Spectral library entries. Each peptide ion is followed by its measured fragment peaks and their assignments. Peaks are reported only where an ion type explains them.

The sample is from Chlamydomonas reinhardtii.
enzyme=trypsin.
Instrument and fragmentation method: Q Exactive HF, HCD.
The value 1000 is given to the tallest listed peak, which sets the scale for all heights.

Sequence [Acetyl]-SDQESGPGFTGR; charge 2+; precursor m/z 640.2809
    (155.081 45) internal GP
    (175.119 95) y1
    (227.065 350) b2-H2O
    (232.140 153) y2
    (244.093 476) internal DQ
    (245.076 84) b2
    (258.109 102) internal QE
    (317.669 75) y6²⁺
    (333.188 322) y3
    (355.124 89) b3-H2O
    (356.108 125) b3-NH3
    (373.137 198) b3
    (480.257 104) y4
    (502.174 124) b4
    (509.240 51) y10-H2O²⁺
    (537.278 75) y5
    (634.329 538) y6
    (674.321 44) y7-NH3
    (691.352 646) y7
    (760.370 53) y8-H2O
    (778.384 1000) y8
    (889.408 98) y9-H2O
    (907.423 438) y9
Conf.: confident, 99%

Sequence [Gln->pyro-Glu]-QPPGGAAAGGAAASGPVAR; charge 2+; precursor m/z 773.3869
    (155.081 73) internal PG
    (175.119 198) y1
    (181.097 56) a2
    (209.092 86) b2
    (212.103 213) internal PGG
    (246.155 69) y2
    (283.140 251) internal PGGA
    (354.176 123) internal PGGAA
    (363.164 68) b4
    (392.193 88) a5
    (420.187 494) b5
    (442.278 73) y4
    (463.228 116) a6
    (491.224 619) b6
    (499.302 153) y5
    (562.261 457) b7
    (586.335 209) y6
    (633.299 146) b8
    (657.368 211) y7
    (728.405 266) y8
    (747.345 57) b10
    (799.437 103) y9
    (856.463 252) y10
    (913.485 1000) y11
    (984.524 674) y12
    (1055.558 433) y13
    (1337.682 96) y17
Conf.: confident, 99%

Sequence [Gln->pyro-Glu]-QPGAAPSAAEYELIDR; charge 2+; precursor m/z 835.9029
    (175.118 170) y1
    (200.103 48) internal GAA
    (209.092 83) b2
    (238.118 177) a3
    (256.129 32) internal APS
    (266.112 38) b3
    (290.146 56) y2
    (309.155 499) a4
    (327.167 34) internal AAPS
    (337.150 581) b4
    (380.194 24) a5
    (403.232 56) y3
    (408.186 146) b5
    (516.314 60) y4
    (632.313 76) y11²⁺
    (808.419 110) y6
    (937.459 95) y7
    (1008.498 139) y8
    (1079.534 126) y9
    (1166.568 117) y10
    (1245.609 52) y11-H2O
    (1263.620 1000) y11
    (1334.652 60) y12
Conf.: confident, 99%